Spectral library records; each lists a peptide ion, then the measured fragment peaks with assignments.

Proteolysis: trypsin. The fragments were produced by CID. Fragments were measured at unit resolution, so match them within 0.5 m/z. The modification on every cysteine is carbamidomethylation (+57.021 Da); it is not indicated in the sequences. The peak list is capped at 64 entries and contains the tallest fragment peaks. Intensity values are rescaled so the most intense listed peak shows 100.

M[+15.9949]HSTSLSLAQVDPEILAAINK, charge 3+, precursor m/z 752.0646
261.25 Th / 8 y(2)+; 374.32 Th / 9 y(3)+; 414.34 Th / 10; 428.25 Th / 14; 437.41 Th / 13 b(8)++; 445.34 Th / 17 y(4)+; 463.78 Th / 13; 472.85 Th / 46 b(9)++
484.99 Th / 55 y(9)++; 516.27 Th / 22 y(5)+; 527.55 Th / 13; 528.34 Th / 7; 536.85 Th / 62 b(10)++; 542.53 Th / 9 y(10)++; 559.93 Th / 7; 568.50 Th / 13
572.50 Th / 16; 577.51 Th / 27 b(11)-H2O++; 586.44 Th / 85 b(11)++; 587.44 Th / 8; 629.47 Th / 16 y(6)+; 673.31 Th / 14 b(6)+; 674.20 Th / 8; 760.38 Th / 8 b(7)+
813.59 Th / 19 b(15)++; 855.53 Th / 17 b(8)-H2O+; 856.48 Th / 9 b(8)-H2O+ 13C; 861.28 Th / 9; 870.19 Th / 21 b(16)++; 871.31 Th / 12; 872.84 Th / 7; 873.48 Th / 26 b(8)+
874.41 Th / 10 b(8)+ 13C; 875.81 Th / 8; 905.72 Th / 43 b(17)++; 906.50 Th / 12; 924.30 Th / 7; 926.18 Th / 9; 927.28 Th / 9; 932.60 Th / 7
940.95 Th / 28 b(18)++; 941.61 Th / 38; 944.50 Th / 25 b(9)+; 945.48 Th / 12 b(9)+ 13C; 949.62 Th / 11; 968.60 Th / 76 y(9)+; 969.59 Th / 37 y(9)+ 13C; 997.74 Th / 52 b(19)++
998.60 Th / 16; 1007.22 Th / 24; 1008.04 Th / 7; 1054.85 Th / 12 b(20)++; 1063.79 Th / 16; 1064.65 Th / 7; 1072.59 Th / 17 b(10)+; 1073.62 Th / 8 b(10)+ 13C
1083.59 Th / 100 y(10)+; 1084.58 Th / 50 y(10)+ 13C; 1085.57 Th / 9; 1182.71 Th / 26 y(11)+; 1183.67 Th / 19 y(11)+ 13C; 1286.57 Th / 12 b(12)+; 1287.64 Th / 7 b(12)+ 13C; 1310.68 Th / 12 y(12)+
Reliability: 99%